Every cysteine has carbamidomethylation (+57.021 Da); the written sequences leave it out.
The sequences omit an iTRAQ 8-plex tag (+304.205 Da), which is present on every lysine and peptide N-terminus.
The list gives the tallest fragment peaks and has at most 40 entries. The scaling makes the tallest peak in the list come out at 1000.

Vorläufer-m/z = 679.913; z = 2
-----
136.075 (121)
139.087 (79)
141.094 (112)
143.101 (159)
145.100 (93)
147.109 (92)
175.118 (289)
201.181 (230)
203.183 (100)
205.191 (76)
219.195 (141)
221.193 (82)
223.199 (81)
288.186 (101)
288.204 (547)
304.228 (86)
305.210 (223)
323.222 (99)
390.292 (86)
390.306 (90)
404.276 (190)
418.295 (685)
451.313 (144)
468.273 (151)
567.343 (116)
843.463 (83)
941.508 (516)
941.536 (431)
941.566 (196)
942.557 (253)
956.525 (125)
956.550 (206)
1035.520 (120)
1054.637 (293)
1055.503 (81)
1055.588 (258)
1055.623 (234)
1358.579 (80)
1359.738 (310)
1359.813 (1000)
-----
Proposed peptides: {"LPAVVTADLR": "90%"}
Mods: only the fixed ones
Elemental formula: C54[13C]7H107N16[15N]O17
Monoisotopic mass: 1357.8236 Da
Bond coverage: 3 of 9
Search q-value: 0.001
From protein: Electron transfer flavoprotein subunit beta (Etfb, M3VZA6)
Residues: 177-186
Measured neutral mass: 1357.811 Da
Order not fixed by the main ion series: P2-D8
Fragment assignments: 418.295 is b1; 288.204 is y2; 941.536 is y9; 175.118 is y1; 390.306 is a1

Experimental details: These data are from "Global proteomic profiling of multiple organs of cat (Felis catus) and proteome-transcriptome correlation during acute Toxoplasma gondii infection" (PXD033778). Origin (species): Felis catus. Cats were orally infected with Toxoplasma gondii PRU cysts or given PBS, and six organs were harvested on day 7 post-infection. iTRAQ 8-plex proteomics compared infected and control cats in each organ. The sample: time: 7 days post-infection. Cleavage enzyme: trypsin. Instrument of acquisition: TripleTOF 5600.